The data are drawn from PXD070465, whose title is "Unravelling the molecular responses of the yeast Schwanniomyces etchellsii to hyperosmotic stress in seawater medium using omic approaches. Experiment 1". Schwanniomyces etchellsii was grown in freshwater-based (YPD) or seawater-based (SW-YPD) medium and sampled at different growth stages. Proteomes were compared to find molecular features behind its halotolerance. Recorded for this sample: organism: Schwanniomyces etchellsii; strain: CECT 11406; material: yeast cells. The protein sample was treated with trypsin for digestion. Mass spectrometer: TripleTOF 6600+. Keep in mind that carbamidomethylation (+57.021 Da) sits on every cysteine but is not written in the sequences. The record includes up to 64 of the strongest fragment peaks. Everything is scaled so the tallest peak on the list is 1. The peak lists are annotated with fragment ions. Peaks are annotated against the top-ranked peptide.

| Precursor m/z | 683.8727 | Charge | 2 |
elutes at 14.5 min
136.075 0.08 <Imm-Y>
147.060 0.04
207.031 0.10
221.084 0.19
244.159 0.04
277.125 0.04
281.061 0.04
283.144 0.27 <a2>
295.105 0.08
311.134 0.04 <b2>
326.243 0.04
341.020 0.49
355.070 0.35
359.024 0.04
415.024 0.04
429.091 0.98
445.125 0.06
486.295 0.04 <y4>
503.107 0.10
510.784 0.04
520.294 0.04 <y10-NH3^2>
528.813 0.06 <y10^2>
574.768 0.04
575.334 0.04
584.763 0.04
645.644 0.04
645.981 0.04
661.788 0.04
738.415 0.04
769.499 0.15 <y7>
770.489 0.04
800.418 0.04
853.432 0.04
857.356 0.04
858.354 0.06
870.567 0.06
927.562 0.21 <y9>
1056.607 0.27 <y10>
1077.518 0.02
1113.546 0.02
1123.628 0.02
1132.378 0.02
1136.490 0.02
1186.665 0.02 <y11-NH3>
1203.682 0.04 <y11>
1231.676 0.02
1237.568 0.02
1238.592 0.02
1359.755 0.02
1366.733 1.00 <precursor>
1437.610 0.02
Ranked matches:
#1 YFEGTALVNKPK (confidence 0.90)
Elemental formula: C64H99N15O18; Precursor error: +1.2 ppm; Explained intensity: 40%; Backbone bonds with an ion: 5 of 11; Residues whose order the peaks leave open: G4-T5, A6-V8, N9-K12